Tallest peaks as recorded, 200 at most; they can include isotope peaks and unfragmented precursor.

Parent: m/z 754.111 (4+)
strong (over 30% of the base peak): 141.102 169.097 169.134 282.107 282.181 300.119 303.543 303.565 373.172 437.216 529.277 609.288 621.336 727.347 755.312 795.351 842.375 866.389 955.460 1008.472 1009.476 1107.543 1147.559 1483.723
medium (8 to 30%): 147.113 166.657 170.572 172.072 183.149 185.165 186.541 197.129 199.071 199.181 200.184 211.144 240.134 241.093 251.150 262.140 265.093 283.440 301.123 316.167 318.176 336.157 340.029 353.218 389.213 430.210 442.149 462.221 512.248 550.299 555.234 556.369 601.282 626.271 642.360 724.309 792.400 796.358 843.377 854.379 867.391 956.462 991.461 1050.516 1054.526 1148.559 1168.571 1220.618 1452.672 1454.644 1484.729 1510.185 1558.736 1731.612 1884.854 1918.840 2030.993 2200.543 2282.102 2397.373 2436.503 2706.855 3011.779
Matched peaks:
147.113,y1 +K
262.140,y2 +D
462.221,y4 +AE
609.288,y5 +F
724.309,y6 +D
795.351,y7 +A
866.389,y8 +A
1050.516,y10 +AL
1147.559,y11 +P
442.149,b3 +[Carbamidomethyl]-SHC[Carbamidomethyl]
555.234,b4 +I
626.271,b5 +A
854.379,b7 +EV
1454.644,b12
373.172,y3-H2O
1884.854,y18-H2O
796.358,y7 isotope
867.391,y8 isotope
1148.559,y11 isotope
Best match: [Carbamidomethyl]-SHC[Carbamidomethyl]IAEVKEDDLPSDLPALAADFAEDK (confidence 50%); else SH[Carbamidomethyl]C[Carbamidomethyl]IAEVKEDDLPSDLPALAADFAEDK (confidence 25%)
Positional isomers that this scan does not fully resolve.
Observed mass: 3012.415 Da

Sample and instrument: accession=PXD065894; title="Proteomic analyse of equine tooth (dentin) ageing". Sampled organism(s): Equus caballus. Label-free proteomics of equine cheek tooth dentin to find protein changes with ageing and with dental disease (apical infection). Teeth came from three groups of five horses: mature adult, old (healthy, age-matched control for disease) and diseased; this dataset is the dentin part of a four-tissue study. Dentin powder decalcified with EDTA, then guanidine hydrochloride extraction, dialysis, trypsin digestion, C18 ZipTip desalting; nano-LC C18 90 min gradient, Q Exactive HF DDA top16 HCD, label-free quantification. Recorded for this sample: material: dentin. The proteins were cleaved with trypsin. What were the spectra measured on? Q Exactive HF.